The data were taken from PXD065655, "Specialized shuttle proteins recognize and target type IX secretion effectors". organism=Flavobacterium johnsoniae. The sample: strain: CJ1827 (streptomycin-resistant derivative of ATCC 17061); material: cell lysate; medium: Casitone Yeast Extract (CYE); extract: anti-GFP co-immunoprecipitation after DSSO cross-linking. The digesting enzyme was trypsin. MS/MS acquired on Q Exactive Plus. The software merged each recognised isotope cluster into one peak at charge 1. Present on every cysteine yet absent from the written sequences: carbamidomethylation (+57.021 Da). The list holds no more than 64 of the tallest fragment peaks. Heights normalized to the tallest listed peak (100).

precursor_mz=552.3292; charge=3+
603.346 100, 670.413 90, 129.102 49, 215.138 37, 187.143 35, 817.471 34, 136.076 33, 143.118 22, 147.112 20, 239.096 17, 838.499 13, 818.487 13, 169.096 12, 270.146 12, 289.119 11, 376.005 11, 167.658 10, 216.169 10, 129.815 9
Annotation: y1 +K at 147.112, y6 at 603.346, y8 +TI at 817.471, b6 at 670.413, b8 +PA at 838.499, y1-H2O at 129.102, int PA at 169.096, int TI-CO at 187.143, int TI at 215.138, int PAT at 270.146
Best candidate: KVILSEPATITNAAVK
Certainty: 90%
Other possibilities: none found
Error: -0.5 ppm | Explained intensity: 75% | Cleavages seen: 4 of 15 | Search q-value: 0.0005 | From protein: T9SS type B sorting domain-containing protein (Fjoh_4934, A5FA40) | Protein positions: 612-627 | Cleavage: one end was not made by the enzyme | Stretches of unproven order: K1-E6, P7-A8, T9-I10, T11-V15